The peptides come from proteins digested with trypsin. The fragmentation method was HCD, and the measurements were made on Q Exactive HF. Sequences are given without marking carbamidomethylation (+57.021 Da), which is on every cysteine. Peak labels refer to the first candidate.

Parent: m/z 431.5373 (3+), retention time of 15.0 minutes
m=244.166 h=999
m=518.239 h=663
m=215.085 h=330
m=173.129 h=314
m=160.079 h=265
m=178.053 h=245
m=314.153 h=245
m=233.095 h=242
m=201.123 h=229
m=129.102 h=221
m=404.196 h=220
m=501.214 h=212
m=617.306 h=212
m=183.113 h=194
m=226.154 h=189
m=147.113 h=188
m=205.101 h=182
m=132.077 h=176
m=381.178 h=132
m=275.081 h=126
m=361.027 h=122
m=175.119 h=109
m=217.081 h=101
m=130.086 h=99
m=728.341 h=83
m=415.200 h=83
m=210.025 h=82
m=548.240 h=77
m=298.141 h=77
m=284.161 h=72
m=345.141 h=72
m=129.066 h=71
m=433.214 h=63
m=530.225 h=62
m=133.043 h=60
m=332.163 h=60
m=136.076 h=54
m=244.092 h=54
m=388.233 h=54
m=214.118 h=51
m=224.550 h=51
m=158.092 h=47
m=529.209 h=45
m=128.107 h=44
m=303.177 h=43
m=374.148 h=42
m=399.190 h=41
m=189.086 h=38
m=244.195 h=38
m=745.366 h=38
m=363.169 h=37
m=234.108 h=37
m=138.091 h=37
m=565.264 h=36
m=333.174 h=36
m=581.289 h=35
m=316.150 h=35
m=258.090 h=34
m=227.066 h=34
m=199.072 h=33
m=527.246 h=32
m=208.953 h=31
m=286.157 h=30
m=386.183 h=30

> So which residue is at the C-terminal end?
Residue: lysine (K).

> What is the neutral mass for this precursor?
Using (m/z − 1.00728) × 3, the mass is 1291.590 Da.

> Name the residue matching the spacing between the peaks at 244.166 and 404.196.
The gap is 160.030, which matches cysteine (C) with carbamidomethylation, residue mass 160.031.

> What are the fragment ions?
244.166 (y_2); 518.239 (y_4); 215.085 (b_2-18); 173.129 (internal TV-28); 314.153 (b_3-18); 233.095 (b_2); 201.123 (internal TV); 129.102 (y_1-18); 404.196 (y_3); 501.214 (y_4-17); 617.306 (y_5); 183.113 (internal TV-18); 226.154 (y_2-18); 147.113 (y_1); 205.101 (a_2); 275.081 (internal NC); 217.081 (internal TD); 130.086 (y_1-17); 728.341 (y_6-17); 415.200 (b_4-18); 548.240 (b_5); 298.141 (internal VTD-18); 345.141 (internal TDQ); 433.214 (b_4); 530.225 (b_5-18); 133.043 (imm C(cam)); 332.163 (b_3); 244.092 (internal DQ); 214.118 (internal VN); 374.148 (internal VNC); 189.086 (internal TD-28); 745.366 (y_6); 316.150 (internal VTD); 258.090 (internal CP); 199.072 (internal TD-18); 386.183 (y_3-18)

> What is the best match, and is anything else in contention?
MTVTDQVNCPK [99%]